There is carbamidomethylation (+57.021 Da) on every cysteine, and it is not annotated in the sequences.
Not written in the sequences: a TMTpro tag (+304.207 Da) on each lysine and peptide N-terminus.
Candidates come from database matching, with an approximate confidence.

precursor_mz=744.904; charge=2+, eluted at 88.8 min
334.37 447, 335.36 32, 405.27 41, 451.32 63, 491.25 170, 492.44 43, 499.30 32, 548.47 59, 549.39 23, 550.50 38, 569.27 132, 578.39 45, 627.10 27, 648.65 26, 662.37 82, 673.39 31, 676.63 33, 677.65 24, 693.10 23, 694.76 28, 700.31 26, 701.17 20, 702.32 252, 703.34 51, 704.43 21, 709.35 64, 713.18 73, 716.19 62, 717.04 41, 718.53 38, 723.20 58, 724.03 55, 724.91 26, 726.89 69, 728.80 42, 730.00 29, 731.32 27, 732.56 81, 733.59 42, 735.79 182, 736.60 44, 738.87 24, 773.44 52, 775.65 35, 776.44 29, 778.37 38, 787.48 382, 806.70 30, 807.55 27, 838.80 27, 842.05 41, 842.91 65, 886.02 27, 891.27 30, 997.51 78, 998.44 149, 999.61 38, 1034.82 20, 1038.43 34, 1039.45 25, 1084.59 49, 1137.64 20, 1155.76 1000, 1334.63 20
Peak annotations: 334.37 (a1 or y3), 405.27 (y4), 491.25 (b2), 492.44 (b2+i), 702.32 (y7), 703.34 (y7+i), 735.79 (p-H2O^2), 773.44 (y8), 787.48 (b6), 997.51 (b8), 998.44 (y11), 999.61 (y11+i), 1084.59 (b9), 1137.64 (b10-H2O), 1155.76 (b10)
Proposed peptides:
* GEPGAAPLSAPAF (99%)
Chemical formula: C62[13C]7H106N14[15N]2O20
Calculated monoisotopic mass: 1487.7945 Da
Intensity explained: 60%
From protein: Stalled ribosome sensor GCN1 (GCN1, Q92616)
Precursor neutral mass: 1487.793 Da

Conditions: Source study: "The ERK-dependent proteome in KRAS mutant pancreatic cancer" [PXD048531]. The sample was taken from Homo sapiens. The study maps ERK-dependent protein and phosphosite changes in KRAS mutant pancreatic cancer cell lines treated with the selective ERK1/2 inhibitor SCH772984 or DMSO for 1 and 24 h. Each cell line forms one TMTpro 16-plex set (quadruplicates per condition and time), fractionated by high-pH reversed phase and analysed for global proteome and Fe-NTA/TiO2-enriched phosphoproteome. Urea lysis, reduction/alkylation, LysC/trypsin digestion, TMTpro 16-plex labelling, high-pH RP fractionation (24 proteome fractions; Fe-NTA then TiO2 phosphoenrichment), nanoLC C18 120 min on Orbitrap Fusion Lumos, SPS-MS3 for proteome, HCD MS2 for phosphoproteome. Recorded for this sample: material: cultured cells; health: pancreatic ductal adenocarcinoma (KRAS mutant); extract: total peptides (global proteome); multiplexed conditions: SCH772984 1 uM vs vehicle (DMSO), 1 h and 24 h; fraction: 15. The peptides result from digestion with trypsin. Spectra from Orbitrap Fusion Lumos, fragmentation method CID. The fragment scans are low resolution (about ±0.5 m/z).